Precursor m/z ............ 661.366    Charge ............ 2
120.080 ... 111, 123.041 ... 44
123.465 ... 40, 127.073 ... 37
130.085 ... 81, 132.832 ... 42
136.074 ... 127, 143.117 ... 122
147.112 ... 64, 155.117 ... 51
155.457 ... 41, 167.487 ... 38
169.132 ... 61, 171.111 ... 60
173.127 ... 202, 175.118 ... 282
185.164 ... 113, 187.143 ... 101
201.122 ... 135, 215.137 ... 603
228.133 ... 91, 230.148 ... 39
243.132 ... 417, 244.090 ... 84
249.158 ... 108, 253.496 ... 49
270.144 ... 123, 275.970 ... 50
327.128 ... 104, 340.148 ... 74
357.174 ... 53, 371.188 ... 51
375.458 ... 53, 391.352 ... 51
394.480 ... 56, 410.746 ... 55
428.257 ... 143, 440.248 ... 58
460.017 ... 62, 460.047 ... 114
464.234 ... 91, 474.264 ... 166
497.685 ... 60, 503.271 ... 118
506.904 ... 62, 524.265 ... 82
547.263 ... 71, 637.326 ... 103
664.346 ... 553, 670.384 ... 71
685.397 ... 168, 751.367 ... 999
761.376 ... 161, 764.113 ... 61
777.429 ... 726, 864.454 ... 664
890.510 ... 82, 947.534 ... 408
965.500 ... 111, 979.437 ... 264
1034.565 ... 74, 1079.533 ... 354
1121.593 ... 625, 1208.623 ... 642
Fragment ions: 130.085 = y(1)-NH3 | 147.112 = y(1) | 173.127 = a(2) | 201.122 = b(2) | 230.148 = y(2)-H2O | 270.144 = b(3)-H2O | 357.174 = b(4)-H2O | 464.234 = y(4) | 664.346 = y(6) | 777.429 = y(7) | 890.510 = y(8) | 947.534 = y(9) | 1034.565 = y(10) | 1121.593 = y(11) | 1208.623 = y(12)
Likeliest peptide: ISSSGLISIESTK [99%]
Modified residues: none
Monoisotopic mass: 1320.7137 Da
Matched intensity: 36%
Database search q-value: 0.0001
Neutral mass: 1320.717 Da
Order taken from the database: S8-I9, E10-T12

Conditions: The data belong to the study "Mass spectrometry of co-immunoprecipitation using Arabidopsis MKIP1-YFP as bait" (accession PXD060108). Biological source: Arabidopsis thaliana. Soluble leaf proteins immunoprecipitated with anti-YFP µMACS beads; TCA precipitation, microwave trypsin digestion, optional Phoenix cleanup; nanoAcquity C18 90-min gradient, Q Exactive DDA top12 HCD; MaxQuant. Recorded for this sample: strain: Col-0; extract: anti-YFP co-immunoprecipitate. Proteolysis was carried out with trypsin. Spectra from Q Exactive. The peak lists were processed by MaxQuant, which moves fragments of known charge to their 1+ m/z.